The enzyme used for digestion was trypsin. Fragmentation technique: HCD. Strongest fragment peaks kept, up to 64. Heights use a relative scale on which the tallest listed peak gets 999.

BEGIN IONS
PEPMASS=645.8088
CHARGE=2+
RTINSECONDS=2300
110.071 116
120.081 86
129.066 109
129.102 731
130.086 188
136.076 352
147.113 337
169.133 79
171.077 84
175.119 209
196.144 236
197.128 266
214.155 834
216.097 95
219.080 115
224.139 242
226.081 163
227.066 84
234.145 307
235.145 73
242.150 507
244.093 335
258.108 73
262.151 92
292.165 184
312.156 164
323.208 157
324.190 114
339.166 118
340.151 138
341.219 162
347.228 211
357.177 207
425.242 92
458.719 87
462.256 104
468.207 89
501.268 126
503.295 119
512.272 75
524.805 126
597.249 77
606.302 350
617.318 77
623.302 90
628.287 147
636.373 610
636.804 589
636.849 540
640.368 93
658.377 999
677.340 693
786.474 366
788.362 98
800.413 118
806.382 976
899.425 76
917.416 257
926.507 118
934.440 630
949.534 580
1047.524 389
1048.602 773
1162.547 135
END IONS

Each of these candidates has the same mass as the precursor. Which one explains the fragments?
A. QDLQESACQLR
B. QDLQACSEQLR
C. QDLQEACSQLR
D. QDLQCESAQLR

C
How many b and y ions does each candidate match? 8 for A, 7 for B, 10 for C and 7 for D.

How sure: confident, 99%
Fragment matches: y1 = 175.119 | y4 = 503.295 | y5 = 606.302 | y6 = 677.340 | y7 = 806.382 | y8 = 934.440 | y9 = 1047.524 | y10 = 1162.547 | b2 = 244.093 | b3 = 357.177 | y8-NH3 = 917.416 | y8-H2O 2+ = 458.719 | b2-H2O = 226.081 | b2-NH3 = 227.066 | b3-H2O = 339.166 | b3-NH3 = 340.151 | b4-NH3 = 468.207 | b5-NH3 = 597.249 | a2 = 216.097 | precursor-H2O 2+ = 636.804